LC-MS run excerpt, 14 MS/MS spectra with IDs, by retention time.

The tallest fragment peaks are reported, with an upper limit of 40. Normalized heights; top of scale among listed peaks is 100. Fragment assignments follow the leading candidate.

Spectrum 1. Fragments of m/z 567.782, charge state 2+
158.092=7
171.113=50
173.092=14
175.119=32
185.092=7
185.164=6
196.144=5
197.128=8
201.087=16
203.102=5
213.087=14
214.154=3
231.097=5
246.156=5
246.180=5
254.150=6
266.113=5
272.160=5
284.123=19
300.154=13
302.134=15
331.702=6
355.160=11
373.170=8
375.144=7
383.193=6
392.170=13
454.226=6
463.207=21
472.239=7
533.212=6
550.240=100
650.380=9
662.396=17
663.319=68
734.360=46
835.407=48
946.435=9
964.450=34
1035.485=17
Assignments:
175.12	y1+ +R
392.17	y3+ +GC[+57.0215]
463.21	y4+ +A
550.24	y5+ +S
663.32	y6+ +I
734.36	y7+ +A
835.41	y8+ +T
964.45	y9+ +E
1035.49	y10+ +A
171.11	b2+ +VA
300.15	b3+ +E
472.24	b5+ +TA
158.09	y1-NH3+
375.14	y3-NH3+
533.21	y5-NH3+
946.44	y9-H2O+
383.19	b4-H2O+
454.23	b5-H2O+
272.16	a3+
173.09	int. TA
201.09	int. AE
203.10	int. ET-CO
213.09	int. ET-H2O
231.10	int. ET
284.12	int. AET-H2O
302.13	int. AET
373.17	int. AETA
Suggested sequence: VAETAISAGC[+57.0215]R - 0.99
Order taken from the database: G9-C10

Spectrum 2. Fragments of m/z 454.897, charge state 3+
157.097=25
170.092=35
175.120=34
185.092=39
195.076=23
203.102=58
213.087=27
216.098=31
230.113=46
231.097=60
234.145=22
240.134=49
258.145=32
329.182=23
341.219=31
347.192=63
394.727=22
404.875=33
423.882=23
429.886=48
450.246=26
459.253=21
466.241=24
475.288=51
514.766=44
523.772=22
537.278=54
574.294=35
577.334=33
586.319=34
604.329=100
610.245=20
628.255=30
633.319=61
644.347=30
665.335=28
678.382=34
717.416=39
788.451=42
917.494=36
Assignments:
347.19	y3+ +AEK
475.29	y4+ +K
604.33	y5+ +E
717.42	y6+ +I
788.45	y7+ +A
394.73	y7++
917.49	y8+ +E
459.25	y8++
523.77	y9++ +E
574.29	y10++ +T
216.10	b3+ +GGT
258.15	y2-H2O+
329.18	y3-H2O+
586.32	y5-H2O+
450.25	y8-H2O++
514.77	y9-H2O++
628.26	b7-H2O+
185.09	int. TT-H2O
203.10	int. TT
213.09	int. TE-H2O
231.10	int. TE
Suggested sequence: GGTTEEAIEKAEK - 0.99
Order taken from the database: G1-T3, A11-K13

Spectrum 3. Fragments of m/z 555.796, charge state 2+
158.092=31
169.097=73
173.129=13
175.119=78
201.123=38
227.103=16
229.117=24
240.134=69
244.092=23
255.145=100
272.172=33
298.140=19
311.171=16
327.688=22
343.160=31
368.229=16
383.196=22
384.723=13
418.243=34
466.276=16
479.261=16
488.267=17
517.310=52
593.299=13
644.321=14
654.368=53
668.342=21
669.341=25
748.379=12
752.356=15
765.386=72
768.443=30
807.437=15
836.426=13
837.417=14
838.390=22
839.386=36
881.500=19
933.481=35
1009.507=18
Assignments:
175.12	y1+ +R
768.44	y7+
384.72	y7++
244.09	b2+ +QD
343.16	b3+ +V
158.09	y1-NH3+
654.37	y6-NH3+
327.69	y6-NH3++
Suggested sequence: QDVPPLASQR - 0.85
Order taken from the database: Q1-D2, P4-Q9

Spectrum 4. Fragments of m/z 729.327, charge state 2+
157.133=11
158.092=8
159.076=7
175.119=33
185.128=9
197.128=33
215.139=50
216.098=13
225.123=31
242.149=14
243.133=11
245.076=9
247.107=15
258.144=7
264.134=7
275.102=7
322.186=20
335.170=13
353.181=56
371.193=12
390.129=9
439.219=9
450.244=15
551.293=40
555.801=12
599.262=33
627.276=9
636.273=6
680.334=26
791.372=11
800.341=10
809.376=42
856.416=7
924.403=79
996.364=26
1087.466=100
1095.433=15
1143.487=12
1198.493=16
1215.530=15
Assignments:
175.12	y1+ +R
322.19	y2+ +F
450.24	y3+ +Q
551.29	y4+ +T
680.33	y5+ +E
809.38	y6+ +E
924.40	y7+ +D
1087.47	y8+ +Y
1215.53	y9+ +Q
243.13	b2+ +EL
371.19	b3+ +Q
158.09	y1-NH3+
791.37	y6-H2O+
1198.49	y9-NH3+
599.26	y9-H2O++
225.12	b2-H2O+
353.18	b3-H2O+
215.14	a2+
242.15	int. LQ
245.08	int. DE
Suggested sequence: ELQYDEETQFR - 0.99
Order taken from the database: E1-L2

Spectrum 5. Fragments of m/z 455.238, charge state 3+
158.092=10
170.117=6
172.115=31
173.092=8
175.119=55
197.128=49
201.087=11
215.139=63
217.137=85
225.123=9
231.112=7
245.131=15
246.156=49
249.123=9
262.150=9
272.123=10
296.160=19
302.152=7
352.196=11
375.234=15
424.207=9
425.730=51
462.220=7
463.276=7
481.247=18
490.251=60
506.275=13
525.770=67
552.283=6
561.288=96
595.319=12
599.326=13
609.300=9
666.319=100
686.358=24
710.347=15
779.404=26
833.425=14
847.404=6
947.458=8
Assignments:
175.12	y1+ +R
352.20	y6++
425.73	y7++ +F
490.25	y8++ +E
525.77	y9++ +A
561.29	y10++ +A
158.09	y1-NH3+
599.33	y5-NH3+
686.36	y6-NH3+
833.43	y7-NH3+
481.25	y8-H2O++
552.28	y10-H2O++
225.12	b2-H2O+
296.16	b3-H2O+
215.14	a2+
173.09	int. AE-CO
201.09	int. AE
272.12	int. AAE
Suggested sequence: EIAAEFSGLRDR - 0.99
Order taken from the database: E1-I2, S7-D11

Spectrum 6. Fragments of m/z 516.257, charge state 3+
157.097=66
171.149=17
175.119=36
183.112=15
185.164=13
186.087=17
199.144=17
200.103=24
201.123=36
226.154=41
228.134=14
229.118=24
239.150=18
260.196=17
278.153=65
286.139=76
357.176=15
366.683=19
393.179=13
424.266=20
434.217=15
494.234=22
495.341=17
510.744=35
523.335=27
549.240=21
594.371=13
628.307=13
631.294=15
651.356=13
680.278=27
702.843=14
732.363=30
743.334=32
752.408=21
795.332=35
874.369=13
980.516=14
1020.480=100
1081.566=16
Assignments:
278.15	y2+ +MK
393.18	y3+ +D
795.33	y6+ +TWD
1020.48	y8+ +PK
510.74	y8++
702.84	y12++
200.10	b3+ +AAG
228.13	int. AGV
286.14	int. GVE
357.18	int. AGVE
628.31	int. PKTWD
743.33	int. PKTWDD
Suggested sequence: AAGVEVPKTWDDMK - 0.90
Order taken from the database: V4-V6, P7-K8, T9-D11, M13-K14

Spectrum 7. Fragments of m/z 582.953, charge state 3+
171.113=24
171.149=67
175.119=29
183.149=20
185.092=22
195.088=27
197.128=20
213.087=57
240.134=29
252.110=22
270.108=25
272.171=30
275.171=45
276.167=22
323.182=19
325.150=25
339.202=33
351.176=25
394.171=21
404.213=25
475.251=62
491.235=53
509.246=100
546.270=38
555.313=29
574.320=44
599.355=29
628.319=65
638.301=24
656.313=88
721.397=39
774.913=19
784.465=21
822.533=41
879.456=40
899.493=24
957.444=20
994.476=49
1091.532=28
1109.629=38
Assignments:
275.17	y3+ +GAK
404.21	y4+ +E
475.25	y5+ +A
574.32	y6+ +V
721.40	y7+ +F
879.46	y9+ +GT
994.48	y10+ +D
1091.53	y11+ +P
546.27	y11++
195.09	b2+ +HG
252.11	b3+ +G
351.18	b4+ +V
509.25	b6+ +TG
656.31	b7+ +F
491.24	b6-H2O+
638.30	b7-H2O+
323.18	a4+
628.32	a7+
171.11	int. VA
185.09	int. PD-CO
213.09	int. PD
270.11	int. PDG
Suggested sequence: HGGVTGFPDGTFVAEGAK - 0.99
Order taken from the database: H1-G2, T5-G6, G10-T11, G16-K18

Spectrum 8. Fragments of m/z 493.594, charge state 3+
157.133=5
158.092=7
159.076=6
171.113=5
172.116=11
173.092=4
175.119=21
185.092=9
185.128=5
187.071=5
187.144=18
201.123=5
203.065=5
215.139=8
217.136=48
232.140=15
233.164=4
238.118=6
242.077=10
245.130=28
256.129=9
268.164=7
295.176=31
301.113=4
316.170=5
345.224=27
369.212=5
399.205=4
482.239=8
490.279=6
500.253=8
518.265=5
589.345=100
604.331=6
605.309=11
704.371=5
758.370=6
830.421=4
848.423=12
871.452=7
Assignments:
175.12	y1+ +R
232.14	y2+ +G
345.22	y3+ +I
589.35	y5+ +PF
295.18	y5++
704.37	y6+ +D
848.42	y8+ +GS
245.13	b2+ +ML
316.17	b3+ +A
518.27	b5+ +TT
158.09	y1-NH3+
830.42	y8-H2O+
399.21	b4-H2O+
500.25	b5-H2O+
217.14	a2+
157.13	int. LA-CO
171.11	int. LG
173.09	int. AT
185.13	int. LA
187.14	int. TL-CO
203.07	int. SD
215.14	int. TL
Suggested sequence: MLATTLGSDPFIGR - 0.99
Order taken from the database: M1-L2, G7-S8, P10-F11

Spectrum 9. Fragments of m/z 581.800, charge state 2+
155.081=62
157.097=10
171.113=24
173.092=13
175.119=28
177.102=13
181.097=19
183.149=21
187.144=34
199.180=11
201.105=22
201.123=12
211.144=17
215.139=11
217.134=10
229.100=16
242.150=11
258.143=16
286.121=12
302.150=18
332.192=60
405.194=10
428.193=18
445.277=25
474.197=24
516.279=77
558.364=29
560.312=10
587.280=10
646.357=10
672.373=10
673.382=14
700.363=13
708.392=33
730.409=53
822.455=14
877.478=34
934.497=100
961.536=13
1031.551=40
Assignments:
332.19	y3+ +GQK
445.28	y4+ +L
558.36	y5+ +L
673.38	y6+ +D
730.41	y7+ +G
877.48	y8+ +F
934.50	y9+ +G
1031.55	y10+ +P
516.28	y10++
229.10	b2+ +MP
286.12	b3+ +G
258.14	y2-NH3+
201.11	a2+
155.08	int. PG
171.11	int. LG
302.15	int. PGF
474.20	int. PGFGD
587.28	int. PGFGDL
Suggested sequence: MPGFGDLLGQK - 0.99
Order taken from the database: G9-K11

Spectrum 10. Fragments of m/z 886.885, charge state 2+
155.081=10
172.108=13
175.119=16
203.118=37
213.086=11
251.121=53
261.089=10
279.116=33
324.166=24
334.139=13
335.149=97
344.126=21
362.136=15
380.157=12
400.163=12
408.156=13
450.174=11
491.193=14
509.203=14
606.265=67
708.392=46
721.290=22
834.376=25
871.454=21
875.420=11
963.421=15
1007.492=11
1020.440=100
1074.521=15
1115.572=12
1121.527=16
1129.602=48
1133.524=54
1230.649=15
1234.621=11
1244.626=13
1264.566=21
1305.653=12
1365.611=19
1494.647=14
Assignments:
175.12	y1+ +R
335.15	y2+ +C[+57.0215]
450.17	y3+ +D
606.27	y5+ +GV
721.29	y6+ +D
834.38	y7+ +I
963.42	y8+ +E
1020.44	y9+ +G
1133.52	y10+ +L
1264.57	y11+ +M
1365.61	y12+ +T
1494.65	y13+ +E
279.12	b2+ +FM
408.16	b3+ +E
509.20	b4+ +T
491.19	b4-H2O+
251.12	a2+
261.09	int. ME
344.13	int. MET-H2O
362.14	int. MET
Suggested sequence: FMETMLGEIDGVDC[+57.0215]R - 0.99
Order taken from the database: F1-M2, G11-V12
Probably mixed in: GGPGMQEMLYPTSYLK [z=2] - b5+ 400.16, y6+ 708.39, y7+ 871.45, y9+ 1115.57, y10+ 1244.63

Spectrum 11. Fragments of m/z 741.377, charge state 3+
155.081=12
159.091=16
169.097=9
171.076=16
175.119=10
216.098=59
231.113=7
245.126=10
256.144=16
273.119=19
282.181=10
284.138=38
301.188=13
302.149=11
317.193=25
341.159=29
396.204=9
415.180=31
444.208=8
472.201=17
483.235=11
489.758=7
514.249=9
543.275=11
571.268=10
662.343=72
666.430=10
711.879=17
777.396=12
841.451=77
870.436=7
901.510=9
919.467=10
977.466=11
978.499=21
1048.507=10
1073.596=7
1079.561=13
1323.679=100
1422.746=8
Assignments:
175.12	y1+ +R
317.19	y3+ +AA
841.45	y8+
489.76	y9++ +H
1079.56	y10+ +T
1323.68	y12+ +PF
662.34	y12++
1422.75	y13+ +V
711.88	y13++
777.40	y14++ +M
870.44	y15++ +W
216.10	b3+ +SGA
155.08	int. GP
169.10	int. PA
245.13	int. PF
256.14	int. PW-CO
284.14	int. PW
341.16	int. GPW
415.18	int. PWM
472.20	int. GPWM
483.24	int. PFTH
514.25	int. PWMV
159.09	imm W
Suggested sequence: SGAIGPWMVPFTHPAQIDAAR - 0.99
Order taken from the database: S1-A3, I4-P6, P10-F11, P14-D18

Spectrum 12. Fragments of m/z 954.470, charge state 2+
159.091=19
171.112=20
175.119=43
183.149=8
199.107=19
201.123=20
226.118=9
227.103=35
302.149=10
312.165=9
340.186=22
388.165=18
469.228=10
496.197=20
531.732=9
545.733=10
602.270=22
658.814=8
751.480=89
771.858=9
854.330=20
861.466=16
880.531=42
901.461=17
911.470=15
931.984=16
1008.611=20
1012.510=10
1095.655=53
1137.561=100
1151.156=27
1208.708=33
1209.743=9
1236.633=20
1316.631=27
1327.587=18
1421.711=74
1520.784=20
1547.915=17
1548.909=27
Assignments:
175.12	y1+ +R
911.47	y7+
1137.56	y9+ +PE
1236.63	y10+ +V
1421.71	y12+ +GQ
1520.78	y13+ +V
388.17	b5+
469.23	b6-H2O+
Suggested sequence: GMGAAVGQVPEYIEMVTR - 0.90
Order taken from the database: G1-A5, G7-Q8, P10-E11, Y12-T17

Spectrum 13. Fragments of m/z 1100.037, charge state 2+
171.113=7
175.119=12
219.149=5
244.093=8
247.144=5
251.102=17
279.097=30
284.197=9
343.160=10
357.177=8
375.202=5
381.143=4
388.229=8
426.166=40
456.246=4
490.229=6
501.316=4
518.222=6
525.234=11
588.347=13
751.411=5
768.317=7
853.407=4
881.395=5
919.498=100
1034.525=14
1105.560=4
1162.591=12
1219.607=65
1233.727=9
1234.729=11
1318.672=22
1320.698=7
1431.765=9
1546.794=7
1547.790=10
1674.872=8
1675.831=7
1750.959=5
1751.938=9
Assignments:
175.12	y1+ +R
388.23	y3+ +NV
501.32	y4+ +I
588.35	y5+ +S
751.41	y6+ +Y
919.50	y8+ +PA
1034.53	y9+ +D
1105.56	y10+ +A
1162.59	y11+ +G
1219.61	y12+ +G
1318.67	y13+ +V
1431.77	y14+ +L
1546.79	y15+ +D
279.10	b2+ +DY
426.17	b3+ +F
525.23	b4+ +V
768.32	b6+ +QD
881.40	b7+ +L
251.10	a2+
853.41	a7+
219.15	int. FV-CO
244.09	int. QD
247.14	int. FV
343.16	int. VQD
357.18	int. QDL
375.20	int. FVQ
456.25	int. VQDL
490.23	int. FVQD
1547.79	y15+ M+1
Suggested sequence: DYFVQDLVGGADPAYSINVR - 0.99
Order taken from the database: D1-Y2, P13-A14, N18-V19

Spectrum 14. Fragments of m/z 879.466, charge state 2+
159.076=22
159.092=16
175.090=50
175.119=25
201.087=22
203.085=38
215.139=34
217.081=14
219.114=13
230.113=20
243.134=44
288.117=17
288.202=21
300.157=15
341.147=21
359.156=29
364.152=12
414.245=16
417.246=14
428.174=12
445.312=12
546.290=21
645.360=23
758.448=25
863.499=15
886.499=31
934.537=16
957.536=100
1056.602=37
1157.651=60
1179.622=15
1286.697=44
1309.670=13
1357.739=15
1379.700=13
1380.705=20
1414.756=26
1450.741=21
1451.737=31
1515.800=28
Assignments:
175.12	y1+ +R
288.20	y2+ +L
417.25	y3+ +E
546.29	y4+ +E
645.36	y5+ +V
758.45	y6+ +L
886.50	y7+ +Q
957.54	y8+ +A
1056.60	y9+ +V
1157.65	y10+ +T
1286.70	y11+ +E
1357.74	y12+ +A
1414.76	y13+ +G
1515.80	y14+ +T
243.13	b2+ +IE
215.14	a2+
159.08	int. TG
201.09	int. AE
230.11	int. TGA
288.12	int. ETG
359.16	int. ETGA
Suggested sequence: IETGAETVAQLVEELR - 0.99
Order taken from the database: I1-E2

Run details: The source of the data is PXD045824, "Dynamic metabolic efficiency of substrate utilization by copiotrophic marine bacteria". Organisms in this study: Alteromonas macleodii and Ruegeria pomeroyi DSS-3. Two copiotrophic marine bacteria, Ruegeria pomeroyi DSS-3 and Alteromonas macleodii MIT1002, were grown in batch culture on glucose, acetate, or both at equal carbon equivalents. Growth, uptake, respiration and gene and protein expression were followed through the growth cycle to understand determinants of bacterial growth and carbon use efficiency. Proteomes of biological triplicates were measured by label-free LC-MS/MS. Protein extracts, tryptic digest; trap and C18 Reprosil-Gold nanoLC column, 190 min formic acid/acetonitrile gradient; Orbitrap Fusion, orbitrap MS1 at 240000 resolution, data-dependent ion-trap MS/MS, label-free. The sample: strain: DSS-3; material: cells; medium: acetate. Digestion was done with trypsin. Source instrument: Orbitrap Fusion.